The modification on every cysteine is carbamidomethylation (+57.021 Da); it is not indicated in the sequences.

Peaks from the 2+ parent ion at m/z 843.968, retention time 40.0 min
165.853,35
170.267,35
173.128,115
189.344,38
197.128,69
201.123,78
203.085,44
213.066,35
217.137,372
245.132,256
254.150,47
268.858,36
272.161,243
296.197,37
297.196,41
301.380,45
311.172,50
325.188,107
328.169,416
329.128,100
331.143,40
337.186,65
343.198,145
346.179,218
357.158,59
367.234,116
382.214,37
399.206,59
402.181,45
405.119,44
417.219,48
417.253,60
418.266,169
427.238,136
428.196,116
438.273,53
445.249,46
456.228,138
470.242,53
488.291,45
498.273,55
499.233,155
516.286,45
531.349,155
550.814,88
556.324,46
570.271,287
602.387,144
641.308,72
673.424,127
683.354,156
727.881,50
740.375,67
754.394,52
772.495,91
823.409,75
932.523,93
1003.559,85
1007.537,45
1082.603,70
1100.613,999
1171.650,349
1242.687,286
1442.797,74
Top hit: MITVAAPACVAAIGTIK [99%]
PTMs: only the fixed ones | Backbone bonds with an ion: 12 of 16 | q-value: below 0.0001 | Protein's organism: Flavobacterium johnsoniae | Observed mass: 1685.921 Da | Order not shown by the fragments: M1-I2, G14-K17
Explained peaks: 1100.613 y11, 328.169 b3-18, 217.137 a2, 1171.650 y12, 570.271 internal PACVAA, 1242.687 y13, 245.132 b2, 272.161 internal TVA, 346.179 b3, 418.266 y4, 531.349 y5, 499.233 internal PACVA, 343.198 internal TVAA, 602.387 y6, 427.238 b4-18, 673.424 y7, 428.196 internal PACV, 173.128 internal TV-28, 329.128 internal PAC, 932.523 y9, 772.495 y8, 550.814 y11^2+, 1003.559 y10, 201.123 internal TV, 1442.797 y15, 1082.603 y11-18, 417.253 a4, 498.273 b5-18, 311.172 internal AAPA, 254.150 internal TVA-18, 445.249 b4, 402.181 internal ACVA, 516.286 b5, 488.291 a5, 331.143 internal ACV

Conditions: This one is from Flavobacterium johnsoniae UW101. Conditions of this sample: strain: UW101; extract: SDS-PAGE gel bands, trypsin digest. The protease used was trypsin. Instrument: Orbitrap Fusion Lumos.